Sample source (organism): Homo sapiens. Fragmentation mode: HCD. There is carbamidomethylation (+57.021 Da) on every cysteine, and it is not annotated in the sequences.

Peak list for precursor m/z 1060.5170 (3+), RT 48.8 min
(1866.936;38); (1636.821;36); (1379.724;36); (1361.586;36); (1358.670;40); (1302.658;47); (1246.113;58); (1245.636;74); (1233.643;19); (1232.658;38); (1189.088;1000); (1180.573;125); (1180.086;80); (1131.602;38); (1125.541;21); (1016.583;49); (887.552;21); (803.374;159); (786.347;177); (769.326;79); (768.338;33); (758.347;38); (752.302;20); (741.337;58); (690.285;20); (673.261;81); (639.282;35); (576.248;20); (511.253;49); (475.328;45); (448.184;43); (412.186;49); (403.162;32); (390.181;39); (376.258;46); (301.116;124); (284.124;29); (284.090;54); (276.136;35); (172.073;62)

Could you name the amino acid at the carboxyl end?
It is lysine (K).

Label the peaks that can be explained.
1189.088 -> y21++; 786.347 -> b7-NH3; 803.374 -> b7; 1180.573 -> y21-NH3++; 301.116 -> b3; 673.261 -> b6-NH3; 1180.086 -> y21-H2O++; 1245.636 -> y22++; 172.073 -> b2; 284.090 -> b3-NH3; 1016.583 -> y9; 412.186 -> internal PGEQ; 511.253 -> internal PGEQV; 1302.658 -> y23++; 376.258 -> y3; 475.328 -> y4; 448.184 -> b4; 390.181 -> internal FQN; 1866.936 -> y16; 1232.658 -> y11; 1131.602 -> y10; 1379.724 -> y12; 1636.821 -> y14; 276.136 -> internal FQ; 284.124 -> internal PGE; 887.552 -> y8; 576.248 -> b5; 690.285 -> b6

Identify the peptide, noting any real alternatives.
- GNEFQNIPGEQVTEEQFTDEQGNIVTKK [confident, 99%]